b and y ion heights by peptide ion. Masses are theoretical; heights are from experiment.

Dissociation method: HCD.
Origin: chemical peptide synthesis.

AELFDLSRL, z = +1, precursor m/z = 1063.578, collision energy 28
<peaks>
(201.087 | 30) "b2"
(288.203 | 30) "y2"
(314.171 | 104) "b3"
(375.235 | 89) "y3"
(461.239 | 30) "b4"
(488.319 | 999) "y4"
(576.266 | 119) "b5"
(603.346 | 60) "y5"
(689.350 | 89) "b6"
(750.414 | 30) "y6"
(776.383 | 45) "b7"
(863.499 | 656) "y7"
(932.484 | 298) "b8"
</peaks>

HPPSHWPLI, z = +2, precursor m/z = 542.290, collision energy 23
<peaks>
(132.102 | 50) "y1"
(235.119 | 190) "b2"
(245.186 | 40) "y2"
(332.172 | 30) "b3"
(342.239 | 849) "y3"
(371.675 | 150) "b6(2+)"
(419.204 | 20) "b4"
(420.201 | 250) "b7(2+)"
(473.761 | 949) "y8(2+)"
(476.743 | 999) "b8(2+)"
(528.318 | 200) "y4"
(556.263 | 210) "b5"
(742.342 | 969) "b6"
(849.462 | 160) "y7"
(946.515 | 380) "y8"
</peaks>

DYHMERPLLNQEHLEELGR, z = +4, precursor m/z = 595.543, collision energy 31
<peaks>
(175.119 | 81) "y1"
(232.140 | 54) "y2"
(279.098 | 27) "b2"
(345.224 | 162) "y3"
(358.701 | 54) "y6(2+)"
(416.156 | 324) "b3"
(416.674 | 108) "b6(2+)"
(427.230 | 243) "y7(2+)"
(474.267 | 270) "y4"
(491.751 | 27) "y8(2+)"
(516.611 | 27) "y13(3+)"
(555.260 | 216) "b13(3+)"
(568.644 | 54) "y14(3+)"
(578.284 | 54) "b9(2+)"
(603.310 | 702) "y5"
(611.659 | 243) "y15(3+)"
(612.802 | 81) "y10(2+)"
(635.306 | 81) "b10(2+)"
(635.969 | 81) "b15(3+)"
(655.339 | 999) "y16(3+)"
(669.344 | 81) "y11(2+)"
(678.983 | 54) "b16(3+)"
(699.335 | 108) "b11(2+)"
(701.025 | 675) "y17(3+)"
(716.394 | 513) "y6"
(763.856 | 189) "b12(2+)"
(774.412 | 108) "y13(2+)"
(832.386 | 108) "b13(2+)"
(853.453 | 135) "y7"
(916.984 | 27) "y15(2+)"
(982.495 | 81) "y8"
</peaks>

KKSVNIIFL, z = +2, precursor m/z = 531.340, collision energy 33
<peaks>
(132.102 | 180) "y1"
(257.197 | 80) "b2"
(279.170 | 999) "y2"
(335.716 | 170) "b6(2+)"
(392.254 | 70) "y3"
(443.298 | 80) "b4"
(465.792 | 20) "b8(2+)"
(557.341 | 140) "b5"
(670.425 | 929) "b6"
(783.509 | 829) "b7"
(930.577 | 160) "b8"
</peaks>

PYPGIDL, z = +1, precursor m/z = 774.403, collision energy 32
<peaks>
(247.129 | 70) "y2"
(261.123 | 130) "b2"
(360.213 | 40) "y3"
(415.198 | 60) "b4"
(417.234 | 20) "y4"
(514.287 | 999) "y5"
(528.282 | 30) "b5"
(643.309 | 10) "b6"
(677.350 | 80) "y6"
</peaks>

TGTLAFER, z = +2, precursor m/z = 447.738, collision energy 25
<peaks>
(159.076 | 200) "b2"
(175.119 | 60) "y1"
(260.124 | 240) "b3"
(304.162 | 50) "y2"
(318.179 | 60) "y5(2+)"
(368.703 | 50) "y6(2+)"
(373.208 | 20) "b4"
(444.245 | 20) "b5"
(451.230 | 380) "y3"
(522.267 | 999) "y4"
(635.351 | 440) "y5"
(736.399 | 190) "y6"
(793.420 | 110) "y7"
</peaks>

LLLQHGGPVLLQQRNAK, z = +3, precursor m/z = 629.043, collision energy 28
<peaks>
(147.113 | 90) "y1"
(218.150 | 10) "y2"
(227.175 | 420) "b2"
(340.259 | 90) "b3"
(372.709 | 20) "y6(2+)"
(408.740 | 20) "b8(2+)"
(429.251 | 100) "y7(2+)"
(458.274 | 50) "b9(2+)"
(468.318 | 20) "b4"
(485.793 | 30) "y8(2+)"
(514.816 | 50) "b10(2+)"
(583.854 | 20) "y10(2+)"
(605.377 | 80) "b5"
(612.365 | 100) "y11(2+)"
(616.353 | 110) "y5"
(640.875 | 609) "y12(2+)"
(662.398 | 20) "b6"
(709.405 | 999) "y13(2+)"
(744.411 | 190) "y6"
(773.434 | 360) "y14(2+)"
(829.976 | 500) "y15(2+)"
(834.489 | 20) "b15(2+)"
(857.495 | 110) "y7"
(870.007 | 60) "b16(2+)"
(886.518 | 50) "y16(2+)"
(915.541 | 150) "b9"
(970.579 | 80) "y8"
(1028.625 | 100) "b10"
(1141.709 | 30) "b11"
(1223.722 | 20) "y11"
(1280.743 | 30) "y12"
</peaks>

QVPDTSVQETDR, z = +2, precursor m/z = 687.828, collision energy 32
<peaks>
(175.119 | 90) "y1"
(228.134 | 180) "b2"
(290.146 | 10) "y2"
(391.194 | 40) "y3"
(520.236 | 60) "y4"
(574.265 | 350) "y10(2+)"
(628.294 | 10) "b6"
(648.295 | 150) "y5"
(747.363 | 90) "y6"
(834.395 | 130) "y7"
(935.443 | 230) "y8"
(1050.470 | 110) "y9"
(1147.523 | 999) "y10"
</peaks>

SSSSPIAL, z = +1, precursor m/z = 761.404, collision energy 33
<peaks>
(175.071 | 140) "b2"
(203.139 | 80) "y2"
(316.223 | 70) "y3"
(349.135 | 50) "b4"
(413.276 | 999) "y4"
(446.188 | 190) "b5"
(500.308 | 60) "y5"
(559.272 | 90) "b6"
(630.309 | 90) "b7"
</peaks>

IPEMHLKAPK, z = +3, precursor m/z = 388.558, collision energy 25
<peaks>
(147.113 | 20) "y1"
(244.166 | 70) "y2"
(315.203 | 40) "y3"
(347.224 | 10) "y6(2+)"
(412.744 | 40) "y7(2+)"
(443.298 | 20) "y4"
(477.265 | 60) "y8(2+)"
(525.792 | 999) "y9(2+)"
(556.382 | 20) "y5"
(608.286 | 30) "b5"
(693.441 | 30) "y6"
(824.481 | 50) "y7"
(953.524 | 20) "y8"
</peaks>